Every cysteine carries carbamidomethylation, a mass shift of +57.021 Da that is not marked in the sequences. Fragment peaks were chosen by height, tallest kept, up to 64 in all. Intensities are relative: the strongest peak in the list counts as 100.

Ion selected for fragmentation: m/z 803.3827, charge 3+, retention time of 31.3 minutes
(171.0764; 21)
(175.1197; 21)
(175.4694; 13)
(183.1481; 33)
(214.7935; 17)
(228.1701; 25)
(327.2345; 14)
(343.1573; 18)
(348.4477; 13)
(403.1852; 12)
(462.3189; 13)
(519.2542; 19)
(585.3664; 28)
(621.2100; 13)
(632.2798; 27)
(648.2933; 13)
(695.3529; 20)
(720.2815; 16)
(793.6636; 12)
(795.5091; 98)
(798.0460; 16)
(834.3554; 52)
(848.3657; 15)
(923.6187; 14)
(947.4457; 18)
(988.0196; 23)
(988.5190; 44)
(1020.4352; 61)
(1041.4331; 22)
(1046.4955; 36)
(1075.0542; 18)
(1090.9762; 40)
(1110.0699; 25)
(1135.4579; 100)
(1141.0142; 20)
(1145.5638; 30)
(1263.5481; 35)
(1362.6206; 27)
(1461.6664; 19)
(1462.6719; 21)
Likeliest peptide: KVVNCSCVVVKDWGEESQER, probability 0.99
Modified residues: only the fixed ones | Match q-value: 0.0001 | Protein's organism: Aspergillus brasiliensis | Measured neutral mass: 2407.126 Da
Peak annotations: 175.1197: y1; 519.2542: y4; 648.2933: y5; 834.3554: y7; 1020.4352: y8; 1135.4579: y9; 1263.5481: y10; 632.2798: y10(2+); 1362.6206: y11; 1461.6664: y12; 1041.4331: y17(2+); 1090.9762: y18(2+); 228.1701: b2; 327.2345: b3; 848.3657: b7; 947.4457: b8; 1046.4955: b9; 1145.5638: b10; 1462.6719: y12 M+1

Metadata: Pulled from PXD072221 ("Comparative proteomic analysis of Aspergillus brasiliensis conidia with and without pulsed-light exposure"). Sample: Aspergillus brasiliensis CBS 101740. Recorded for this sample: strain: CBS 101740; material: conidia; treatment: pulsed light; dose: 1.24 J/cm2. Cleaved with trypsin. Instrument | Q Exactive HF.